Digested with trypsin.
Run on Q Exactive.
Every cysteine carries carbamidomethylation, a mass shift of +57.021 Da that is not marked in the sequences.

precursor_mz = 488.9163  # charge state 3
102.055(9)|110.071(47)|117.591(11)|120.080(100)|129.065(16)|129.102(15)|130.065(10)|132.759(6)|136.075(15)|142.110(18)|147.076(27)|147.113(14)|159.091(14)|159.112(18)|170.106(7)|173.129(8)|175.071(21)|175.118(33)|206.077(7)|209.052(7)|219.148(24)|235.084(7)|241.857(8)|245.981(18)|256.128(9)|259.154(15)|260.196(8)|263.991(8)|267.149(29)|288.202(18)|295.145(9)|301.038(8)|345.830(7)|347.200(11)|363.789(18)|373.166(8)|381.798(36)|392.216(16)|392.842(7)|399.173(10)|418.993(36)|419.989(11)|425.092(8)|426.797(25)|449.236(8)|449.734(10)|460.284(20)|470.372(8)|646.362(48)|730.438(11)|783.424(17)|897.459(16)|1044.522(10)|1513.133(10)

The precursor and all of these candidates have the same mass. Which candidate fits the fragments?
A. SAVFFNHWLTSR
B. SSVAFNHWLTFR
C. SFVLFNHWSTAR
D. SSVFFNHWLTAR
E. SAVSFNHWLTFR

D
b and y ions matched: 1 for A, 2 for B, 2 for C, 10 for D and 1 for E.

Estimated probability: 99%
Marked peaks: 175.118 [y_1]; 347.200 [y_3]; 460.284 [y_4]; 646.362 [y_5]; 783.424 [y_6]; 392.216 [y_6^2]; 897.459 [y_7]; 449.236 [y_7^2]; 1044.522 [y_8]; 175.071 [b_2]; 256.128 [b_3-H2O]; 147.076 [a_2]; 399.173 [internal FNH]; 110.071 [Imm-H]; 120.080 [Imm-F]; 159.091 [Imm-W]